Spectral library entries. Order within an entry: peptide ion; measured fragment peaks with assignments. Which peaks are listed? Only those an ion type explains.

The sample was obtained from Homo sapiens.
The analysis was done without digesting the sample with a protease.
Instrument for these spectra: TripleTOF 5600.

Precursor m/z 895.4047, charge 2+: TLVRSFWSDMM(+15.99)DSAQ
<pre>
147.077=6382 [y1]
187.143=3594 [a2]
215.141=2991 [b2]
218.116=3208 [y2]
394.114=2020 [int DMM(+15.99)]
470.305=2554 [b4]
676.411=2255 [a6]
704.416=4497 [b6]
862.494=2952 [a7]
890.494=2622 [b7]
959.518=1771 [b8-18]
977.526=3708 [b8]
1074.546=2203 [b9-18]
1092.543=10000 [b9]
1223.586=4924 [b10]
1370.618=2617 [b11]
1421.667=3594 [b12-64]
1485.650=2355 [b12]
</pre>
Certainty: probable